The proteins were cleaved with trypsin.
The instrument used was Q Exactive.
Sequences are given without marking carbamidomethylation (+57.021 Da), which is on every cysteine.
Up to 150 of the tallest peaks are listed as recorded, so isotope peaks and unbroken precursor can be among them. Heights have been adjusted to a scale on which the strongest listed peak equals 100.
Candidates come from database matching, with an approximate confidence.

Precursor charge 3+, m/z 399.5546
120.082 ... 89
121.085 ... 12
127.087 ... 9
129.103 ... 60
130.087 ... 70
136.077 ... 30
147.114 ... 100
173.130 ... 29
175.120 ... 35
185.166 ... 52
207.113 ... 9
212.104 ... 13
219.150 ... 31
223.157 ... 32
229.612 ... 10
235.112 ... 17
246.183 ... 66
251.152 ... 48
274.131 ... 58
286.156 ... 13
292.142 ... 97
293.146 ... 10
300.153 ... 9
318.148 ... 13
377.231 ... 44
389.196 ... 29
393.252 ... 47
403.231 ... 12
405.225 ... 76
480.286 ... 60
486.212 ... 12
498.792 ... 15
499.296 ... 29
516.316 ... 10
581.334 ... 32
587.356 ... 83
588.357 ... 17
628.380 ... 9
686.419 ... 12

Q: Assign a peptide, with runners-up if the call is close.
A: GPHIPNTSFVK
ID confidence: 99%

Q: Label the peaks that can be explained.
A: 120.08 [Imm-F]; 121.09 [Imm-F isotope]; 127.09 [a2]; 129.10 [y1-H2O]; 130.09 [y1-NH3]; 147.11 [y1]; 212.10 [internal-PN]; 223.16 [internal-HI-CO]; 246.18 [y2]; 251.15 [internal-HI]; 274.13 [b3-H2O]; 292.14 [b3]; 293.15 [b3 isotope]; 300.15 [b6-NH3^2+]; 377.23 [a4]; 393.25 [y3]; 405.23 [b4]; 480.29 [y4]; 581.33 [y5]

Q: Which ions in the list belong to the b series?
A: b3 and b4.